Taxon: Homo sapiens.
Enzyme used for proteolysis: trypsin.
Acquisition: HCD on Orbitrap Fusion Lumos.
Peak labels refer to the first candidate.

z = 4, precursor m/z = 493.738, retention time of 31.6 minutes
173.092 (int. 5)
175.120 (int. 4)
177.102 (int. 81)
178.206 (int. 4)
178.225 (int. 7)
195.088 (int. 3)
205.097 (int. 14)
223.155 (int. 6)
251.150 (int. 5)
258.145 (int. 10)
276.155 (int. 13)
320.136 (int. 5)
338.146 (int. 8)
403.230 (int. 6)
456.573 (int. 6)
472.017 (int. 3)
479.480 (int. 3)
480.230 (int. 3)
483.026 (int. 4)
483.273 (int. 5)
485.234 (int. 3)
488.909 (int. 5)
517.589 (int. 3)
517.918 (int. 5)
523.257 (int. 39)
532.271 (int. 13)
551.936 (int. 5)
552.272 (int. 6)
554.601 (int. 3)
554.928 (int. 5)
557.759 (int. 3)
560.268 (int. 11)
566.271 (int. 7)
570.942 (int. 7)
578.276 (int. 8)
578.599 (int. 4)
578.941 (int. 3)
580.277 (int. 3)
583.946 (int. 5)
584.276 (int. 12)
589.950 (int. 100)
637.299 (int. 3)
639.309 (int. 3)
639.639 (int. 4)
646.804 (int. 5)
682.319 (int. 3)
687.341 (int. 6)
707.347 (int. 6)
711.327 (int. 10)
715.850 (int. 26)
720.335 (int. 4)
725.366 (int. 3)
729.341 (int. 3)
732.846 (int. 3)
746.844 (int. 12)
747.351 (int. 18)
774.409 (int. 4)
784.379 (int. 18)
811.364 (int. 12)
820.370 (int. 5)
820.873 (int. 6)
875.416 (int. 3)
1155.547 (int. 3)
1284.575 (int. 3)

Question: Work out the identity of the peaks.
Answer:
177.102 a2
195.088 HG internal
205.097 b2
258.145 y2-H2O
276.155 y2
320.136 AEH-H2O internal
338.146 AEH internal
479.480 y15^4
480.230 b12^3
485.234 b8^2
523.257 b13^3
557.759 y9-NH3^2
566.271 y9^2
589.950 y14^3
687.341 y10^2
707.347 y11-NH3^2
711.327 b12-NH3^2
715.850 y11^2
729.341 y6-H2O
747.351 y6
784.379 b13^2
875.416 y7

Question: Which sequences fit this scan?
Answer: GFAEHGK[GG]QQQGREEEK
Match probability: 0.99